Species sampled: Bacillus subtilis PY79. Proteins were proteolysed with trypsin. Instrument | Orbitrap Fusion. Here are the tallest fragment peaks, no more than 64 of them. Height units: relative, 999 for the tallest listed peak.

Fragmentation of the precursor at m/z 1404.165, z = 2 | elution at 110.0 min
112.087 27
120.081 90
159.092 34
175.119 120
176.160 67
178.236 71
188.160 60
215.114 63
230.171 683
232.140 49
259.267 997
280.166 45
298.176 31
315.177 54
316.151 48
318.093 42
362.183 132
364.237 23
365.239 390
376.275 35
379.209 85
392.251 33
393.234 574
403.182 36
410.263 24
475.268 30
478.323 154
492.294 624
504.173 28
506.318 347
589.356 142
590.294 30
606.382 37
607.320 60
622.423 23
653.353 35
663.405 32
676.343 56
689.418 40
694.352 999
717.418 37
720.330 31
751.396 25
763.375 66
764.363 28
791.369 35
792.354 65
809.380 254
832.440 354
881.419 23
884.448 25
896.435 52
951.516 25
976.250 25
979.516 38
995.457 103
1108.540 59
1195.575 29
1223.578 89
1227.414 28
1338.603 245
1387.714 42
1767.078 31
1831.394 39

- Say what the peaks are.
  y1 +R (175.12); y2 +G (232.14); y3 +F (379.21); y4 +I (492.29); y5 +D (607.32); y6 +S (694.35); y7 +N(+0.98) (809.38); y8 +W (995.46); y9 +I (1108.54); y10 +S (1195.58); b1 +(+229.16)-Y (393.23); b2 +L (506.32); b3 +M(+15.99) (653.35); b5 +QD (896.44); y2-NH3 (215.11); y3-NH3 (362.18); y4-NH3 (475.27); y5-NH3 (590.29); y6-H2O (676.34); y7-H2O (791.37); y7-NH3 (792.35); b3-CH4SO (589.36); b4-CH4SO (717.42); b5-CH4SO (832.44); b6-CH4SO (979.52); b8-CH4SO (1223.58); b9-CH4SO (1338.60); a1 (365.24); a2 (478.32); int. PLS-H2O (280.17); int. PLS (298.18); int. SDI (316.15); int. N(+0.98)SD (318.09); int. WN(+0.98)SD (504.17); Imm-R-NH3 (112.09); Imm-F (120.08); Imm-W (159.09); whole tag (230.17)

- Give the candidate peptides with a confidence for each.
  (+229.16)-YLM(+15.99)QDFEDDPLSIWN(+0.98)SDIFGR
Chance of being right: 99%
Lower-ranked matches: nothing close

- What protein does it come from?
  Stage IV sporulation protein A (spoIVA, P35149), residues 427 to 447.

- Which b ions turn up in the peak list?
  b1, b2, b3 and b5.

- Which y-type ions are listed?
  y1, y2, y3, y4, y5, y6, y7, y8, y9 and y10.